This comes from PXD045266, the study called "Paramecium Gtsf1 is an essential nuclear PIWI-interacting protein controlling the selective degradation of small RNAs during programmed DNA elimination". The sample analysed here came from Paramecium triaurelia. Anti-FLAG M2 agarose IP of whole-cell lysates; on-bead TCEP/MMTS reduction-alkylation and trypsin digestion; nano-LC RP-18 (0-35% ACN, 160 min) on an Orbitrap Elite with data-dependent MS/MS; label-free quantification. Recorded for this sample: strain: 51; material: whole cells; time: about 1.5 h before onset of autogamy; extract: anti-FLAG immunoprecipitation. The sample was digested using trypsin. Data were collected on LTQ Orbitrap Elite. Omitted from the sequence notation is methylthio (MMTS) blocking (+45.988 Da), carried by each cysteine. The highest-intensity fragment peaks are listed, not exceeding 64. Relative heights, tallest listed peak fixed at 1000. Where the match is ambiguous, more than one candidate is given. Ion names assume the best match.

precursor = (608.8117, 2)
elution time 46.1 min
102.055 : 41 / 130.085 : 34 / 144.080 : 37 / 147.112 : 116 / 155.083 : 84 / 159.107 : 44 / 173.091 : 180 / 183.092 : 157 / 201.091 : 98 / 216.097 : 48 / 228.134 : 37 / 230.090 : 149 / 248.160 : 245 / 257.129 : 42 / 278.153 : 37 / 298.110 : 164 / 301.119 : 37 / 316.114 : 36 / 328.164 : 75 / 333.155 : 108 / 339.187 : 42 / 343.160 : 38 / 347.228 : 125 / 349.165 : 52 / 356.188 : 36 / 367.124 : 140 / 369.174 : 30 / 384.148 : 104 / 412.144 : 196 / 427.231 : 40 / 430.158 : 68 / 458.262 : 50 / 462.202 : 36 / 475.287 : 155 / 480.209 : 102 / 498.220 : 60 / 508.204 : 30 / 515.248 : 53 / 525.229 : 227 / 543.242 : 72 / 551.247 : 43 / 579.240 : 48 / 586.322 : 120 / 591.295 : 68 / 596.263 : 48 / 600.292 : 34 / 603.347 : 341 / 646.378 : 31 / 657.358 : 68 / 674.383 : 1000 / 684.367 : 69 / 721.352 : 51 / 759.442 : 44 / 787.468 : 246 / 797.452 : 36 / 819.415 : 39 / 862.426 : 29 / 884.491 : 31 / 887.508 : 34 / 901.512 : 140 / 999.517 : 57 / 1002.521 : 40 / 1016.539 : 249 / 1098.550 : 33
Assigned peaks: y1 +K 147.112, y2 +T 248.160, y3 +V 347.228, y4 +Q 475.287, y5 +Q 603.347, y6 +A 674.383, y7 +L 787.468, y8 +N 901.512, y9 +D 1016.539, b3 +EAD 316.114, b4 +N 430.158, b5 +L 543.242, y1-17 130.085, y4-17 458.262, y5-17 586.322, y6-17 657.358, y8-17 884.491, y9-17 999.517, b4-18 412.144, b5-18 525.229, b6-18 596.263, a1 102.055, a2 173.091, a5 515.248, int. NL 228.134, int. AQQ 328.164, int. DNL 343.160, int. NLAQ 427.231
Suggested sequence: EADNLAQQVTK, almost certain, 99%
Precursor mass error: -0.6 ppm
Explained intensity: 65%